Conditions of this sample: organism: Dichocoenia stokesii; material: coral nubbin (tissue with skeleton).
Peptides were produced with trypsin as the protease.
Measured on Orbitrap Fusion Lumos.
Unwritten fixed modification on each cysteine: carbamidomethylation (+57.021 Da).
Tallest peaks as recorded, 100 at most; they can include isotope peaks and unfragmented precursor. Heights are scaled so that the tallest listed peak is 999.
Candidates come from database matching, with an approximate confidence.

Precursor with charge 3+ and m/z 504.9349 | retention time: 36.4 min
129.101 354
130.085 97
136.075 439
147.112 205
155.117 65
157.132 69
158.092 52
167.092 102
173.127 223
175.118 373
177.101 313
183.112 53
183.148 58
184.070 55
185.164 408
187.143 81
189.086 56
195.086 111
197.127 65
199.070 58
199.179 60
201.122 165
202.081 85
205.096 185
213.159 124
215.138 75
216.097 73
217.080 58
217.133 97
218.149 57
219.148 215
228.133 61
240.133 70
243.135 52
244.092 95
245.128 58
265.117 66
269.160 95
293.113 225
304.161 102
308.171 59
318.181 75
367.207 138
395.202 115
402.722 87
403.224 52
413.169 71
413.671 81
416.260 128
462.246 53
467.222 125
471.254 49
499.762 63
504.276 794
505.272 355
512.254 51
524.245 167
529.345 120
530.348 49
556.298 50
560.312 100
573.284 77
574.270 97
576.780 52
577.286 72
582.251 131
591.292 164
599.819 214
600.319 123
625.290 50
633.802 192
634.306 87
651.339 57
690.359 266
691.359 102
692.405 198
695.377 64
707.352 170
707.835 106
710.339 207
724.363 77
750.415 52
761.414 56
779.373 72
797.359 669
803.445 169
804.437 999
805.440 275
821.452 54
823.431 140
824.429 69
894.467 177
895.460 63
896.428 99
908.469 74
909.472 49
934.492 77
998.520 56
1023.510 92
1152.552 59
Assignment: GGSLSIGHPFGATGVR
Est. probability: 0.99
Modifications: none; Molecular formula: C66H105N21O20; Bond coverage: 8 of 15; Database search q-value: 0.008; Precursor neutral mass: 1511.783 Da; Residues the ladder does not order: G1-S3, P9-F10, G11-V15
What each peak is: 158.092 (y1-NH3) | 175.118 (y1) | 184.070 (b3-H2O) | 202.081 (b3) | 308.171 (internal-IGH) | 395.202 (internal-SIGH) | 402.722 (y8++) | 403.224 (y8++ iso1) | 462.246 (y9-H2O++) | 471.254 (y9++) | 499.762 (y10++) | 556.298 (y11++) | 560.312 (y6) | 599.819 (y12++) | 600.319 (y12++ iso1) | 690.359 (y7-NH3) | 691.359 (y7-NH3 iso1) | 804.437 (y8) | 805.440 (y8 iso1) | 998.520 (y10)